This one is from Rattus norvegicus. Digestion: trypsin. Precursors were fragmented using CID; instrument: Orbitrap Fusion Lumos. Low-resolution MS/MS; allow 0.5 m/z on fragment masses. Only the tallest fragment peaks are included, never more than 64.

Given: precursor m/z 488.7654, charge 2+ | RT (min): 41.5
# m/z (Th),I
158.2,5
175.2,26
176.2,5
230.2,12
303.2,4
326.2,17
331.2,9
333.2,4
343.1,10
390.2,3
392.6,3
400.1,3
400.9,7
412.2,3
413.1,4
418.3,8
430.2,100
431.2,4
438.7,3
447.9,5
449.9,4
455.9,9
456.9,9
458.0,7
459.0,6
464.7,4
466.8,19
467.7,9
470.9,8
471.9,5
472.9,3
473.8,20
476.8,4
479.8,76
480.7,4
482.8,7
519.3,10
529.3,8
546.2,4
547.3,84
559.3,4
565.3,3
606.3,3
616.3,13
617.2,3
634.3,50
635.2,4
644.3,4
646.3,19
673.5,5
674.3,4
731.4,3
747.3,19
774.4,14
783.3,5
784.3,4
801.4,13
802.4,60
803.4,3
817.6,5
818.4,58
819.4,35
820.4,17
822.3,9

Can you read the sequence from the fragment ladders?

Precursor m/z = 488.7654, charge = 2+, neutral mass = 975.516 Da.

y series, read from the C-terminus, starting from water plus a proton (19.018):
y1 175.2: +156.2 = R
y3 343.1: +167.9 = a gap, perhaps A + P
y4 430.2: +87.1 = S
y5 559.3: +129.1 = E
y6 646.3: +87.0 = S
Going from the last y ion to the whole peptide (MH+): 330.2 = T with the terminal +229.16

b series, N-terminal residue first, counted from a proton (1.007):
b1 331.2: +330.2 = T with the terminal +229.16
b2 418.3: +87.1 = S
b3 547.3: +129.0 = E
b4 634.3: +87.0 = S
b5 731.4: +97.1 = P
b6 802.4: +71.0 = A
From the last b ion up to MH+ less water: 156.1 = R

This spectrum was matched to (tmt)-TSESPAR, which has a computed mass of 975.519 Da.

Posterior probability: 0.99
Identified fragments:
  175.2 y1
  343.1 y3
  430.2 y4
  559.3 y5
  646.3 y6
  331.2 b1
  418.3 b2
  547.3 b3
  634.3 b4
  731.4 b5
  802.4 b6
  158.2 y1-NH3
  326.2 y3-NH3
  412.2 y4-H2O
  529.3 b3-H2O
  616.3 b4-H2O
  303.2 a1
  390.2 a2
  519.3 a3
  606.3 a4
  774.4 a6
  479.8 parent-H2O^2
  431.2 y4 M+1
  617.2 b4-H2O M+1
  635.2 b4 M+1
  803.4 b6 M+1